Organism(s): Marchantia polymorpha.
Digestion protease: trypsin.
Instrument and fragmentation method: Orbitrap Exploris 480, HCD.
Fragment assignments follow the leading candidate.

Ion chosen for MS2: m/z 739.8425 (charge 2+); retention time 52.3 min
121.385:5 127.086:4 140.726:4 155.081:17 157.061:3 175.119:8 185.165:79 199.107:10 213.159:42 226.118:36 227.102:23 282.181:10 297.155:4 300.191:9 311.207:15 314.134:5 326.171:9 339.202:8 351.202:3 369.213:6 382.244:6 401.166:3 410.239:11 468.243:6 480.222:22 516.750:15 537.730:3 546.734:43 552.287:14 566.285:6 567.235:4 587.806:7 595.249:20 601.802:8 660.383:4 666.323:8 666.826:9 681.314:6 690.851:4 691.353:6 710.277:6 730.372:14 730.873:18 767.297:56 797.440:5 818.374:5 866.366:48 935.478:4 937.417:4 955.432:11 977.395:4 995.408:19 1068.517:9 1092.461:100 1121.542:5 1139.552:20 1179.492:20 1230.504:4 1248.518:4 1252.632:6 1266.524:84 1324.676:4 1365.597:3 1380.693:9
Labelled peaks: 1092.46 [y_10]; 1266.52 [y_12]; 185.17 [a_2]; 767.30 [y_7]; 866.37 [y_8]; 546.73 [y_10^2+]; 213.16 [b_2]; 227.10 [int. PE]; 480.22 [y_4]; 1179.49 [y_11]; 595.25 [y_5]; 995.41 [y_9]; 199.11 [int. PE-CO]; 282.18 [b_3-H2O]; 300.19 [b_3]; 326.17 [int. PEV]; 175.12 [y_1]; 710.28 [y_6]; 369.21 [b_4-H2O]; 314.13 [int. SPE]; 1248.52 [y_12-H2O]; 977.40 [y_9-H2O]; 1365.60 [y_13]; 537.73 [y_10-H2O^2+]; 401.17 [int. SSPE]
Best match: LVSSPEVGDDSSMR (prob. 0.99)
Modifications: none | Chemical formula: C59H99N17O25S | Theoretical neutral mass: 1477.6719 Da | Precursor mass error: -1.0 ppm | Matched intensity: 66% | Backbone bonds with an ion: 11 of 13 | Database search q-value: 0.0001 | Order not shown by the fragments: S11-M13